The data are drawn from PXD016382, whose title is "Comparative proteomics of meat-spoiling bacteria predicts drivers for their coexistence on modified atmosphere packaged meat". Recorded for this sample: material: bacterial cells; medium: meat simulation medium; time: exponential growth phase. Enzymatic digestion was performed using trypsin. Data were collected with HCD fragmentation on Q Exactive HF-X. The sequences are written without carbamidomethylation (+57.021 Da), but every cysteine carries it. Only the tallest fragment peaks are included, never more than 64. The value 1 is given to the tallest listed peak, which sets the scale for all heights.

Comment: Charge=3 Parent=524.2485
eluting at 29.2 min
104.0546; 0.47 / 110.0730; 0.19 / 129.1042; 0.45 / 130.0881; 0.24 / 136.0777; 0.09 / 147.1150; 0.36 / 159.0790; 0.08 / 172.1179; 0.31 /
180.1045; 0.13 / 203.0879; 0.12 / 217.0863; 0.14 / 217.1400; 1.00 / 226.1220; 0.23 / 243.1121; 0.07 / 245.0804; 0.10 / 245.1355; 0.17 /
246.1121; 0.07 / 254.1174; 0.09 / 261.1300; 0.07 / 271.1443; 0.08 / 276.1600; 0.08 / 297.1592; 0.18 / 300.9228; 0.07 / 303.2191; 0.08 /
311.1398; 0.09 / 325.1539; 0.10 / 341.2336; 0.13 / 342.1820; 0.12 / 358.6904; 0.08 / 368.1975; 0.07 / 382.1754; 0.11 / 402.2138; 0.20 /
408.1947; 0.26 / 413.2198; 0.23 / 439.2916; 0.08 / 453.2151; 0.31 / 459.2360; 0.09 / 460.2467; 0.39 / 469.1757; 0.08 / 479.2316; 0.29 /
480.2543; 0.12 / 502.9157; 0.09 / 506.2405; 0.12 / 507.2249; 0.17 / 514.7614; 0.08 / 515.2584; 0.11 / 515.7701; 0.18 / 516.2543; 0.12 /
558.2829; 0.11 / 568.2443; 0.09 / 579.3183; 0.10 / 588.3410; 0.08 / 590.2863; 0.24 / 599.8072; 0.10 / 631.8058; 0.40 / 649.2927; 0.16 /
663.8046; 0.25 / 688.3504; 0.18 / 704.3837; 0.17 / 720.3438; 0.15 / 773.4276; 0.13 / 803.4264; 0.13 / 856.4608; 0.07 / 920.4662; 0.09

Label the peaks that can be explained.
mz,ion
104.0546,immonium M
129.1042,y1-18
130.0881,y1-17
147.1150,y1
217.1400,a2
245.1355,b2
276.1600,y2
460.2467,y4
502.9157,prec-64(3+)
516.2543,y9-17(2+)
588.3410,y5
590.2863,y10(2+)
631.8058,y11-64(2+)
663.8046,y11(2+)
688.3504,y12-64(2+)
720.3438,y12(2+)
773.4276,y7
856.4608,y8-64
920.4662,y8

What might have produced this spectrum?
MLM(ox)MQM(ox)GQKPSEK - 0.85; else MLMM(ox)QM(ox)GQKPSEK - 0.10
Positional isomers that this scan does not fully resolve.

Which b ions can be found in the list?
b2.

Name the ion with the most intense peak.
You are looking at a2 at m/z 217.1400, which corresponds to the first 2 residues (ML), charge 1+, minus CO.